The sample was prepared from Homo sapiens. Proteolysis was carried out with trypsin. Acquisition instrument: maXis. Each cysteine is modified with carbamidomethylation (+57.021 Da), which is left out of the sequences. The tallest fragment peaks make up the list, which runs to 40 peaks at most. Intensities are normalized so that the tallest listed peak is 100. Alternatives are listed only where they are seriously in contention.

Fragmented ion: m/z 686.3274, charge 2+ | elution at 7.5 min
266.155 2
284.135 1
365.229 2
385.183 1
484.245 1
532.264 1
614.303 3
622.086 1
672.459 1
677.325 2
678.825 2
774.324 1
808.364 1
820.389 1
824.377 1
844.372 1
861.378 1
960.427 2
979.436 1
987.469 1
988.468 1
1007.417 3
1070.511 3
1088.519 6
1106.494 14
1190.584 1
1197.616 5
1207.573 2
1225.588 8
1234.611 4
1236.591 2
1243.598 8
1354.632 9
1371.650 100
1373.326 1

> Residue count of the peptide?
The peptide is 11 residues long.

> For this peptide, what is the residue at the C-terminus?
Glutamine, i.e. Q.

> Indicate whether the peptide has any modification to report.
Modifications to report: none.

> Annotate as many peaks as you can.
1371.650 → parent
1106.494 → y9
1225.588 → b10
1088.519 → b9
1007.417 → y8
1070.511 → b9-H2O
365.229 → b3
1207.573 → b10-H2O
677.325 → parent-H2O²⁺
385.183 → y3
844.372 → y7
284.135 → y2
988.468 → b8 isotope
987.469 → b8
484.245 → y4

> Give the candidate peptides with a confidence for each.
HKVYACEVTHQ
Match probability: 0.99